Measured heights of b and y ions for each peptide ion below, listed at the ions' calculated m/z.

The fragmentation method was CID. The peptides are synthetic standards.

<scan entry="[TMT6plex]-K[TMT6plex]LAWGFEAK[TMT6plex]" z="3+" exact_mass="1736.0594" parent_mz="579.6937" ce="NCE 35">
<mz_values>188.642 294.218 350.760 376.276 386.278 390.726 447.313 479.318 483.766 507.829 581.363 587.428 645.884 681.403 700.512 723.424 771.549 780.445 957.629 966.525 1014.650 1037.562 1150.646 1161.719 1290.761 1361.798</mz_values>
<intensity_values>20 240 480 360 1000 10 740 540 10 740 50 80 980 340 60 290 180 730 40 350 60 110 60 20 30 20</intensity_values>
<assignment>"y1^2+" "b1^2+" "b2^2+" "y1" "b3^2+" "y5^2+" "y2" "b4^2+" "y6^2+" "b5^2+" "b6^2+" "b1" "b7^2+" "b8^2+" "b2" "y4" "b3" "y5" "b4" "y6" "b5" "y7" "y8" "b6" "b7" "b8"</assignment>
</scan>

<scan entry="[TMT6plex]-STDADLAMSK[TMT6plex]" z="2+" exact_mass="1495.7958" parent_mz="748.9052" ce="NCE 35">
<mz_values>317.202 376.276 389.738 418.250 447.252 463.308 533.277 590.808 594.348 604.314 665.385 719.341 778.469 832.425 893.496 903.462 964.534 1034.503 1079.560 1121.535 1180.608</mz_values>
<intensity_values>50 150 20 50 20 220 910 10 260 90 310 910 840 180 150 270 1000 160 90 90 110</intensity_values>
<assignment>"b1" "y1" "y5^2+" "b2" "y6^2+" "y2" "b3" "y9^2+" "y3" "b4" "y4" "b5" "y5" "b6" "y6" "b7" "y7" "b8" "y8" "b9" "y9"</assignment>
</scan>

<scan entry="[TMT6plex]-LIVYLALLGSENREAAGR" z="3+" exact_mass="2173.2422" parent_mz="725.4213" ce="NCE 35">
<mz_values>232.140 303.178 330.183 343.254 374.215 387.204 451.726 456.338 495.242 503.257 523.752 555.407 580.294 659.358 672.355 718.470 773.401 810.429 831.554 836.503 859.963 901.025 902.444 916.505 936.543 972.062 989.476 1000.573 1015.675 1046.497 1128.759 1159.581 1185.781 1272.666</mz_values>
<intensity_values>20 20 20 240 190 320 160 230 40 100 80 380 80 60 150 170 60 300 310 150 700 500 630 1000 170 290 30 410 220 50 70 20 10 10</intensity_values>
<assignment>"y2" "y3" "y6^2+" "b1" "y4" "y7^2+" "y8^2+" "b2" "y9^2+" "y5" "y10^2+" "b3" "y11^2+" "y6" "y13^2+" "b4" "y7" "y15^2+" "b5" "b13^2+" "y16^2+" "b14^2+" "y8" "y17^2+" "b15^2+" "b16^2+" "y9" "b17^2+" "b7" "y10" "b8" "y11" "b9" "y12"</assignment>
</scan>

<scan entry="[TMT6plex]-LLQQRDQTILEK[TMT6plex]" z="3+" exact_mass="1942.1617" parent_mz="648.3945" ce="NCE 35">
<mz_values>343.254 376.276 434.782 456.338 492.295 505.318 556.325 584.397 606.849 616.364 618.402 663.391 680.393 712.456 719.933 731.486 744.423 784.454 800.965 832.534 960.593 983.584 1075.620 1212.690 1325.774 1438.858</mz_values>
<intensity_values>263 474 184 421 763 579 211 447 316 184 921 316 105 158 237 342 237 684 1000 184 237 105 105 26 26 26</intensity_values>
<assignment>"b1" "y1" "b5^2+" "b2" "b6^2+" "y2" "b7^2+" "b3" "b8^2+" "y8^2+" "y3" "b9^2+" "y9^2+" "b4" "b10^2+" "y4" "y10^2+" "b11^2+" "y11^2+" "y5" "y6" "b6" "y7" "b8" "b9" "b10"</assignment>
</scan>

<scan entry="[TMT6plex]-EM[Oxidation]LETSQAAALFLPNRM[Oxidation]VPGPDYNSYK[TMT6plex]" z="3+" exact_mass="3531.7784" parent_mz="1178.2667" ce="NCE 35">
<mz_values>903.477 941.970 1083.050 1115.557 1128.588 1132.584 1135.550 1164.106 1269.631 1315.661 1587.794</mz_values>
<intensity_values>235 118 59 118 118 177 1000 59 235 235 59</intensity_values>
<assignment>"y5" "y14^2+" "b17^2+" "y7" "y17^2+" "b18^2+" "b8" "y18^2+" "y9" "b22^2+" "y26^2+"</assignment>
</scan>

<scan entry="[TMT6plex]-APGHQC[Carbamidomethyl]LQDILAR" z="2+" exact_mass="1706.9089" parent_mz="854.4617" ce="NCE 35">
<mz_values>301.207 359.240 440.718 455.282 472.324 497.261 558.795 561.290 587.351 592.340 618.803 627.325 655.835 675.345 704.362 715.410 720.399 731.887 767.406 828.494 880.430 988.524 993.514 1116.583 1121.572 1236.599 1253.642 1310.663 1349.683 1407.716 1462.767 1533.805</mz_values>
<intensity_values>200 60 20 40 440 10 10 50 40 70 210 170 20 140 1000 60 70 130 90 80 20 120 30 130 30 440 60 30 30 720 40 100</intensity_values>
<assignment>"b1" "y3" "b6^2+" "b3" "y4" "b7^2+" "y9^2+" "b8^2+" "y5" "b4" "b9^2+" "y10^2+" "y11^2+" "b10^2+" "y12^2+" "y6" "b5" "b11^2+" "b12^2+" "y7" "b6" "y8" "b7" "y9" "b8" "b9" "y10" "y11" "b10" "y12" "b11" "b12"</assignment>
</scan>

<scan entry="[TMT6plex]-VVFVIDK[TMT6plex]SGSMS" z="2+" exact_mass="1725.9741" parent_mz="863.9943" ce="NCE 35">
<mz_values>329.239 428.307 468.176 575.375 576.810 630.410 650.344 673.926 674.444 699.879 702.437 745.953 787.528 811.473 825.434 902.555 940.461 1053.545 1152.613 1259.813 1299.682 1398.750</mz_values>
<intensity_values>230 290 10 370 110 270 10 190 510 20 230 500 220 830 1000 730 320 400 250 30 360 370</intensity_values>
<assignment>"b1" "b2" "y5" "b3" "y9^2+" "b7^2+" "y10^2+" "b8^2+" "b4" "y11^2+" "b9^2+" "b10^2+" "b5" "b11^2+" "y6" "b6" "y7" "y8" "y9" "b7" "y10" "y11"</assignment>
</scan>

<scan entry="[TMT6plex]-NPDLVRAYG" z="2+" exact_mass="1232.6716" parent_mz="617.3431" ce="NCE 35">
<mz_values>239.103 310.140 344.213 441.266 445.740 462.777 466.241 498.295 556.293 565.309 579.827 669.377 678.393 768.445 793.420 890.473</mz_values>
<intensity_values>40 10 370 40 10 280 40 100 940 60 260 190 1000 140 30 640</intensity_values>
<assignment>"y2" "y3" "b1" "b2" "y8^2+" "b6^2+" "y4" "b7^2+" "b3" "y5" "b8^2+" "b4" "y6" "b5" "y7" "y8"</assignment>
</scan>

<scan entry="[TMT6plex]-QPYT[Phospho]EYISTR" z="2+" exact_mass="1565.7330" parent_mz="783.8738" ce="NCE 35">
<mz_values>276.167 358.229 363.199 384.698 455.282 475.205 476.283 556.737 605.263 618.345 639.346 768.389 928.401 949.403 1091.465 1112.466 1204.549 1209.519 1392.629</mz_values>
<intensity_values>20 1000 180 10 20 40 180 40 40 350 380 800 80 30 120 490 170 610 50</intensity_values>
<assignment>"y2" "b1" "y3" "y6^2+" "b2" "y7^2+" "y4" "y8^2+" "y9^2+" "b3" "y5" "y6" "b5" "y7" "b6" "y8" "b7" "y9" "b9"</assignment>
</scan>

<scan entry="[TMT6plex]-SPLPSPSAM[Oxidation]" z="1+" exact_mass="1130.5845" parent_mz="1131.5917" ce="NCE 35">
<mz_values>317.202 414.255 421.175 508.207 527.339 605.260 624.392 711.424 718.344 808.477 815.397 895.509 966.546</mz_values>
<intensity_values>20 10 210 20 980 570 40 850 30 10 850 240 1000</intensity_values>
<assignment>"b1" "b2" "y4" "y5" "b3" "y6" "b4" "b5" "y7" "b6" "y8" "b7" "b8"</assignment>
</scan>

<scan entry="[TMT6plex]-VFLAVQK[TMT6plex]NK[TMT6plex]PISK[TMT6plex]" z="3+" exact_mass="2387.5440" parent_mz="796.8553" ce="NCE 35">
<mz_values>329.239 376.276 463.308 476.307 515.855 572.876 576.392 589.391 622.910 660.428 673.445 679.932 751.505 759.497 815.535 858.561 865.069 887.555 900.587 907.087 957.129 963.629 1007.145 1030.703 1144.745 1244.813 1358.856 1716.114</mz_values>
<intensity_values>233 140 209 256 93 209 23 233 140 279 1000 163 326 279 163 768 163 116 604 23 419 233 93 768 140 93 93 23</intensity_values>
<assignment>"b1" "y1" "y2" "b2" "y5^2+" "y6^2+" "y3" "b3" "b7^2+" "b4" "y4" "b8^2+" "y7^2+" "b5" "y8^2+" "b9^2+" "y9^2+" "b6" "y10^2+" "b10^2+" "y11^2+" "b11^2+" "b12^2+" "y5" "y6" "b7" "b8" "b9"</assignment>
</scan>

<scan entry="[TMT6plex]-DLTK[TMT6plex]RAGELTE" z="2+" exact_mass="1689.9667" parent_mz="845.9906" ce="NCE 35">
<mz_values>345.197 458.281 536.848 559.329 566.830 572.366 600.877 617.354 665.398 673.896 721.940 772.464 775.394 916.587 1072.688 1132.652 1233.700 1329.789 1346.784</mz_values>
<intensity_values>70 20 60 20 20 40 80 20 350 1000 160 190 40 20 10 20 30 20 70</intensity_values>
<assignment>"b1" "b2" "b5^2+" "b3" "y8^2+" "b6^2+" "b7^2+" "y9^2+" "b8^2+" "y10^2+" "b9^2+" "b10^2+" "y7" "b4" "b5" "y8" "y9" "b8" "y10"</assignment>
</scan>

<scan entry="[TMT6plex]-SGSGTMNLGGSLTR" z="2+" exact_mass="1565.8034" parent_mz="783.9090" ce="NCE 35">
<mz_values>276.167 317.202 352.208 374.224 389.251 461.256 474.750 476.283 518.277 525.274 533.304 590.326 597.301 619.325 625.812 703.410 750.365 817.453 864.408 948.493 977.492 1034.514 1049.541 1091.535 1106.562 1178.567 1193.594 1250.616 1291.651 1392.699</mz_values>
<intensity_values>60 320 20 160 80 260 120 70 270 40 140 660 20 560 80 400 970 530 1000 380 800 420 270 310 510 400 210 780 320 620</intensity_values>
<assignment>"y2" "b1" "y7^2+" "b2" "y3" "b3" "y9^2+" "y4" "b4" "y10^2+" "y5" "y6" "y12^2+" "b5" "y13^2+" "y7" "b6" "y8" "b7" "y9" "b8" "b9" "y10" "b10" "y11" "b11" "y12" "y13" "b12" "b13"</assignment>
</scan>

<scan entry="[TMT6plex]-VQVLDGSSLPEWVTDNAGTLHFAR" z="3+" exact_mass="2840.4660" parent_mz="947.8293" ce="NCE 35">
<mz_values>329.239 393.224 401.222 436.741 457.297 530.283 551.275 556.366 601.799 643.367 669.450 744.415 801.437 808.894 841.498 857.421 872.474 913.963 928.530 957.479 986.517 1000.995 1015.562 1029.506 1087.019 1101.544 1128.646 1143.561 1193.095 1202.591 1225.132 1225.699 1257.125 1301.660 1334.184 1354.742 1487.739 1540.821 1616.782 1639.889 1713.834 1740.937 1855.964</mz_values>
<intensity_values>50 120 10 10 70 300 10 180 90 30 30 20 470 30 70 530 50 110 40 10 220 30 230 110 50 260 1000 60 40 700 160 170 90 280 150 310 80 90 20 100 250 30 100</intensity_values>
<assignment>"b1" "y3" "y7^2+" "y8^2+" "b2" "y4" "y10^2+" "b3" "y11^2+" "y5" "b4" "y6" "y7" "y14^2+" "b6" "y15^2+" "y8" "y16^2+" "b7" "y17^2+" "y9" "y18^2+" "b8" "y19^2+" "y20^2+" "y10" "b9" "y21^2+" "y22^2+" "y11" "b21^2+" "b10" "y23^2+" "y12" "b23^2+" "b11" "y13" "b12" "y14" "b13" "y15" "b14" "b15"</assignment>
</scan>